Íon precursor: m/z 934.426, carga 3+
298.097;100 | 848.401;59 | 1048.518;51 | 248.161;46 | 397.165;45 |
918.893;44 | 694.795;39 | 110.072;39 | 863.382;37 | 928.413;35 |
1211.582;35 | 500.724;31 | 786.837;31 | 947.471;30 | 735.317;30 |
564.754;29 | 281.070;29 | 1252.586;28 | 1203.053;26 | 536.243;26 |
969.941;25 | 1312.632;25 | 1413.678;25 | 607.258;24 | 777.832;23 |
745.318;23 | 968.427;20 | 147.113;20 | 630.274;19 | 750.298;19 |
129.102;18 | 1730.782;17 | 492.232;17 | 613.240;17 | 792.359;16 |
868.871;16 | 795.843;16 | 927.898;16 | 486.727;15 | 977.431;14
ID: C[+57.0215]HVTDHIHAGMETTYTVLQN[+0.9840]EDTK
Certainty: secure
Molecular formula: C117H181N33O43S2 | Matched intensity: 92% | Protein match: Ceruloplasmin (CP, P00450) | Protein's organism: Homo sapiens | Order taken from the database: C1-H2, T4-D5, E21-D22
Fragment annotation:
298.097;100 "b2" | 848.401;59 "y7" | 1048.518;51 "y9" | 248.161;46 "y2" | 397.165;45 "b3" |
918.893;44 "b16-H2O++" | 694.795;39 "b12++" | 110.072;39 "immonium H" | 863.382;37 "b7" | 928.413;35 "prec-H2O+++" |
1211.582;35 "y10" | 500.724;31 "b8++" | 786.837;31 "b14-H2O++" | 947.471;30 "y8" | 735.317;30 "y6" |
564.754;29 "b10++" | 281.070;29 "none" | 1252.586;28 "y22++" | 1203.053;26 "y21++" | 536.243;26 "b9++" |
969.941;25 "y17++" | 1312.632;25 "y11" | 1413.678;25 "y12" | 607.258;24 "y5" | 777.832;23 "none" |
745.318;23 "b13++" | 968.427;20 "b17-H2O++" | 147.113;20 "y1" | 630.274;19 "b11++" | 750.298;19 "b6" |
129.102;18 "y1-H2O" | 1730.782;17 "y15" | 492.232;17 "y4" | 613.240;17 "b5" | 792.359;16 "none" |
868.871;16 "none" | 795.843;16 "b14++" | 927.898;16 "b16++" | 486.727;15 "none" | 977.431;14 "b17++"

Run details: The sample was taken from Homo sapiens. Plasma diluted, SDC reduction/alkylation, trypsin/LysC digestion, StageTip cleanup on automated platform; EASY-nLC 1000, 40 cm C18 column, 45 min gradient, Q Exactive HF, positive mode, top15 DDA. Sample conditions: material: blood plasma. Ion dissociation was performed by HCD.